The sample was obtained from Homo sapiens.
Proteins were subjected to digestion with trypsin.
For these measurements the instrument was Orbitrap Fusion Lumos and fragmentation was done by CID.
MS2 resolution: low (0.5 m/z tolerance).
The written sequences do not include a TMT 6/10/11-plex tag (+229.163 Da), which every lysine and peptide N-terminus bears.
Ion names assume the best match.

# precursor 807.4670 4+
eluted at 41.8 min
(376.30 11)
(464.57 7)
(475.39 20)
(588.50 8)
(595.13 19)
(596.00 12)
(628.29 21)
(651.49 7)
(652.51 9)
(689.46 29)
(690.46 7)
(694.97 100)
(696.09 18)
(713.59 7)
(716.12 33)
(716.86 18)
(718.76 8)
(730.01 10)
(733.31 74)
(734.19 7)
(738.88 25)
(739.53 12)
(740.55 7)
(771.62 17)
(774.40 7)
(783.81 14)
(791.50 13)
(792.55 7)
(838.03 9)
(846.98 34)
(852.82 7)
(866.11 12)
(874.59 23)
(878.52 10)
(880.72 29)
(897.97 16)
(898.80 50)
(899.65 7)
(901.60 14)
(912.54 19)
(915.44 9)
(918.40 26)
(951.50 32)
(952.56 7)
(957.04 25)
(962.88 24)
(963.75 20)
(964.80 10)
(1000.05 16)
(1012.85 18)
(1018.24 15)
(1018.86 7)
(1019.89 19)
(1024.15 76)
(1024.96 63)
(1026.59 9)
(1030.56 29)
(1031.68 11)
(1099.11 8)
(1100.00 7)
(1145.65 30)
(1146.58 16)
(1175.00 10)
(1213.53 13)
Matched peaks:
376.30 y1 +K
475.39 y2 +V
588.50 y3 +L
689.46 y4 +T
1012.85 y7 +PLL
713.59 y10++ +QRE
628.29 y12+++ +KV
694.97 y14+++ +AE
733.31 y15+++ +D
915.44 b5
1030.56 b6 +D
1145.65 b7 +D
901.60 b11++
846.98 b17+++
880.72 b18+++ +T
918.40 b19+++ +L
951.50 b20+++ +V
774.40 a4
771.62 b15+++ or y16+++
1213.53 y17++ or b16++
690.46 y4 M+1
1031.68 b6 M+1
1146.58 b7 M+1
Proposed peptide: EWQELDDAEKVQREPLLTLVK (99%)
Formula: C137[13C]12H243N32[15N]3O43
Theoretical neutral mass: 3225.8218 Da
Error: +5.3 ppm
Share of listed intensity explained: 45%
Backbone bonds with an ion: 10 of 20
Species: Homo sapiens